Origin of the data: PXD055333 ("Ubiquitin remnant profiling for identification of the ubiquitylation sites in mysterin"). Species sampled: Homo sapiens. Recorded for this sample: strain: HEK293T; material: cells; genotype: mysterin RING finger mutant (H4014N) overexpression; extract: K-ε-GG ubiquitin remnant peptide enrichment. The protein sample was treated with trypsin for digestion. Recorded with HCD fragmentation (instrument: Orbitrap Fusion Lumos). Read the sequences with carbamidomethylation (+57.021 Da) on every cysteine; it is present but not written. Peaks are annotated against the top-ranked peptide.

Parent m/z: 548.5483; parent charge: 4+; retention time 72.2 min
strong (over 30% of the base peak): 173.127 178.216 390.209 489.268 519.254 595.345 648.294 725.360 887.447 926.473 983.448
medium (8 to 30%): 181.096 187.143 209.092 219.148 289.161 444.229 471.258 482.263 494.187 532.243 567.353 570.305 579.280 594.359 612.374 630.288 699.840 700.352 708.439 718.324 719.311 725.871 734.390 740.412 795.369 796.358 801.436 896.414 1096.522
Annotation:
y2 289.16
y3 390.21
b4-NH3 482.26
y4 519.25
b5-H2O 594.36
b5-NH3 595.35
b5 612.37
y5-H2O 630.29
y5 648.29
b6-NH3 708.44
y11-NH3 2+ 725.36
y6 795.37
y7 896.41
y8 983.45
y9 1096.52
Putative IDs:
#1 QKELLLQK(gg)LSTFEETNR, 0.99
Mods: a diglycine remnant of ubiquitin on K8 | Monoisotopic mass: 2190.1644 Da | Mass error: -0.2 ppm | Share of listed intensity explained: 43% | Backbone bonds with an ion: 9 of 16 | Source protein: Outer dense fiber protein 2 (ODF2, Q5BJF6) | Protein positions: 252-268 | Stretches of unproven order: Q1-L5, L6-K8, N16-R17